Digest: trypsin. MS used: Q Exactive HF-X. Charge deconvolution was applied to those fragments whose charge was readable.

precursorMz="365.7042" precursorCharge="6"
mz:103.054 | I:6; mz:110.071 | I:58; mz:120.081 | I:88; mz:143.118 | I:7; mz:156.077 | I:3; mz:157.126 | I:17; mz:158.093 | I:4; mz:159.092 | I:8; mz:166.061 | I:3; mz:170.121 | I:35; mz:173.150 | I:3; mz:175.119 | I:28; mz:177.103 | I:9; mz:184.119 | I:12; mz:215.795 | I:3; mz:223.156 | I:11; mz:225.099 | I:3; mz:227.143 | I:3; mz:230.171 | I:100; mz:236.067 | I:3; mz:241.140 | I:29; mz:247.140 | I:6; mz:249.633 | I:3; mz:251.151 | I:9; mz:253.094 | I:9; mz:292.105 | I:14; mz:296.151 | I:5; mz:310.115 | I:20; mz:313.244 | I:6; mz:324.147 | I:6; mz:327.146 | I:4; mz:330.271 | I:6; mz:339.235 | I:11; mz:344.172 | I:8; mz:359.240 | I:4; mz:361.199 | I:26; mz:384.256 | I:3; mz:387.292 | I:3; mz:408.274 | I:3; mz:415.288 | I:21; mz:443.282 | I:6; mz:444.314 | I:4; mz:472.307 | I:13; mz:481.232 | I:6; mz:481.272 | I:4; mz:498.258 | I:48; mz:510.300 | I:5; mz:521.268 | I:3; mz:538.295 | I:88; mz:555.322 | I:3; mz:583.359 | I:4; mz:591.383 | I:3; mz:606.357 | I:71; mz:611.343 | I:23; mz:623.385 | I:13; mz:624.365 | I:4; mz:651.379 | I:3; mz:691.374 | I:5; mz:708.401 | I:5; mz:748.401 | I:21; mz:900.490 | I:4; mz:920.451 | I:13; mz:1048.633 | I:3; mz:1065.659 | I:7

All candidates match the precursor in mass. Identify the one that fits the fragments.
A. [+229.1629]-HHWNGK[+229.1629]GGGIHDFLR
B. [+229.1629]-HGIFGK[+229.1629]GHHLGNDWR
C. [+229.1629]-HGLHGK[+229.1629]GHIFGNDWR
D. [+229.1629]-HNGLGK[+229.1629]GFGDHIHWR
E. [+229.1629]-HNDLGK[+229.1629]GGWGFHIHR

Candidate D, [+229.1629]-HNGLGK[+229.1629]GFGDHIHWR.

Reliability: 0.99
Interpreted peaks: 230.171 is cleaved tag | 538.295 is b3 | 120.081 is Imm-F | 110.071 is Imm-H | 498.258 is y3 | 241.140 is b2^2 | 175.119 is y1 | 361.199 is y2 | 611.343 is y4 | 415.288 is int(GK[+229.1629]) | 748.401 is y5 | 310.115 is int(GDH) | 920.451 is y7 | 623.385 is a4 | 472.307 is int(GK[+229.1629]G) | 184.119 is b1^2 | 339.235 is a1 | 223.156 is int(HI-28) | 253.094 is int(DH) | 251.151 is int(HI) | 159.092 is Imm-W | 344.172 is y2-17 | 1065.659 is b6 | 324.147 is int(HW) | 481.232 is y3-17 | 708.401 is b5 | 691.374 is b5-17 | 296.151 is int(HW-28) | 510.300 is a3 | 158.093 is y1-17 | 481.272 is b2 | 387.292 is int(GK[+229.1629]-28) | 651.379 is b4 | 521.268 is b3-17 | 1048.633 is b6-17 | 249.633 is y3^2 | 225.099 is int(DH-28)